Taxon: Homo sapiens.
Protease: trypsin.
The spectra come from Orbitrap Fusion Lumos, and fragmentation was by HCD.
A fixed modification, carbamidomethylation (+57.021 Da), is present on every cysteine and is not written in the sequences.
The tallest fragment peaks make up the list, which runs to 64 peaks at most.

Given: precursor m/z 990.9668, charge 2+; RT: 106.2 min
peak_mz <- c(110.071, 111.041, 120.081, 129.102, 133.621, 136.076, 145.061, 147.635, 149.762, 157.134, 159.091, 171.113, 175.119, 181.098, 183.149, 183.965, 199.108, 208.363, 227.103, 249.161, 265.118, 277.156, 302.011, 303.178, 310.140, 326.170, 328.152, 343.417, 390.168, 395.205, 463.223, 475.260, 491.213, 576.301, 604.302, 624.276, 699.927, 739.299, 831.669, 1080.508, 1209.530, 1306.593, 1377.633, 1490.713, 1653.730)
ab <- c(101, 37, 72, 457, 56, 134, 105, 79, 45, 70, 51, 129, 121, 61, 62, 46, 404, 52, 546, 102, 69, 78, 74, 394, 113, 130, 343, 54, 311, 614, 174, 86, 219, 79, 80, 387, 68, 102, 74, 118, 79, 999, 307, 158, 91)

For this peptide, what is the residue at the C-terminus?
Arginine, i.e. R.

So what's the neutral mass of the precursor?
The expression (m/z − 1.00728) × 2 evaluates to 1979.919 Da.

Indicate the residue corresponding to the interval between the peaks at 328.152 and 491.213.
The residue mass of tyrosine (Y) is 163.063, which matches the gap of 163.061.

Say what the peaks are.
y1 = 175.119; y3 = 395.205; y5 = 624.276; y6 = 739.299; y9 = 1080.508; y10 = 1209.530; y11 = 1306.593; y12 = 1377.633; y13 = 1490.713; b2 = 199.108; b3 = 328.152; b4 = 491.213; b5 = 604.302; b2-H2O = 181.098; b3-H2O = 310.140; a2 = 171.113; a4 = 463.223; a5 = 576.301; int PE = 227.103; int YL-CO = 249.161; int YL = 277.156; int PEV = 326.170; int PEY = 390.168; imm. Y = 136.076

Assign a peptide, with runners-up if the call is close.
TPEYLAPEVLEDNDYGR
Match confidence: confident, 99%

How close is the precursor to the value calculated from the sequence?
m/z calculated: 990.9629. Resulting error: +3.9 ppm.

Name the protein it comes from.
RAC-beta serine/threonine-protein kinase (AKT2, P31751), residues 313 to 329; the same sequence is also encoded elsewhere (other genes: 2).

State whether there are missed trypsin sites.
None.